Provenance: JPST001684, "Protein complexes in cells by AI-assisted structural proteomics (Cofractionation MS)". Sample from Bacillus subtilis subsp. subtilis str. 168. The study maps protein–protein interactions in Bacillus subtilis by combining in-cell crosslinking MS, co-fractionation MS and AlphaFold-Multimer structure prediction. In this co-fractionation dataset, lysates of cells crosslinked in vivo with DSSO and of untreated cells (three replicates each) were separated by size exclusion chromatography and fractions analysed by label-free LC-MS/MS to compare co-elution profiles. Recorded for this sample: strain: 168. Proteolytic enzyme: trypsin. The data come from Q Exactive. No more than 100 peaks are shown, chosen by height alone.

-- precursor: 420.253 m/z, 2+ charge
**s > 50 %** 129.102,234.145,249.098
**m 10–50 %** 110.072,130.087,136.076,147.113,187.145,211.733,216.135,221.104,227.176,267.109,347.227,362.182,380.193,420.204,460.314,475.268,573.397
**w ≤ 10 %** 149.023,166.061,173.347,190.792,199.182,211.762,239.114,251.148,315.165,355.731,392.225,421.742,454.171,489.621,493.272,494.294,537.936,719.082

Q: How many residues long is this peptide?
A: The peptide is 7 residues long.

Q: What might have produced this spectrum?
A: EHILLSK, 0.99

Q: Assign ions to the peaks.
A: 249.098 (b2-H2O), 129.102 (y1-H2O), 234.145 (y2), 267.109 (b2), 147.113 (y1), 130.087 (y1-NH3), 362.182 (b3-H2O), 380.193 (b3), 110.072 (imm(H)), 573.397 (y5), 347.227 (y3), 460.314 (y4), 227.176 (int. IL), 216.135 (y2-H2O), 475.268 (b4-H2O), 251.148 (int. HI), 355.731 (y6(2+)), 239.114 (a2), 199.182 (int. IL-CO), 493.272 (b4)

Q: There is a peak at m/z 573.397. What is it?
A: The peak at m/z 573.397 comes from y5, that is, the last 5 residues (ILLSK), charge 1+.

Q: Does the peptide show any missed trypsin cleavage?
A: It has none.

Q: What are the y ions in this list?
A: y1, y2, y3, y4, y5 and y6.

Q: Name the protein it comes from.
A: Elongation factor Tu (tuf, P33166), residues 119 to 125.